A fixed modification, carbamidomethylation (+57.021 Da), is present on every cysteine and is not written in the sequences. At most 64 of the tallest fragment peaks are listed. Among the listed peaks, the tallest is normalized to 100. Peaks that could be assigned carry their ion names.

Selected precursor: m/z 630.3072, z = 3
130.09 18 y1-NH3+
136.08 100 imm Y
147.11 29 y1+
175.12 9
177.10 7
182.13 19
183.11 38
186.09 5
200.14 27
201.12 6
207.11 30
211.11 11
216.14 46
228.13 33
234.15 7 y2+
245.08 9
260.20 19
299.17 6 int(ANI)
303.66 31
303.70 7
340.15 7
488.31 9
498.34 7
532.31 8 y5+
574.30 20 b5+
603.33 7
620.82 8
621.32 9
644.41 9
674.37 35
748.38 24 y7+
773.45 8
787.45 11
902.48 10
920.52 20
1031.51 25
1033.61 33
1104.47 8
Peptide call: FQANIYAEGFSEANLSK
Reliability: 0.90
Other candidates: none
Elemental formula: C85H125N21O28 | Monoisotopic mass: 1887.9003 Da | Mass error: -0.3 ppm | Bond coverage: 5 of 16 | Protein: Peptidoglycan branched peptide synthesis protein MurM (murM, Q8DV07) | Species: Streptococcus mutans | Neutral mass: 1887.900 Da

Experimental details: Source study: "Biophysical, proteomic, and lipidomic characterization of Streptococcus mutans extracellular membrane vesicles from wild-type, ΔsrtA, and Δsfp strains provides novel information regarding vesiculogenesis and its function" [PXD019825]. Source species: Streptococcus mutans serotype C. Sample conditions: material: cytoplasmic membrane; medium: Terleckyj defined medium; genotype: wild type. For digestion, trypsin was used. The instrument in this experiment was Q Exactive HF.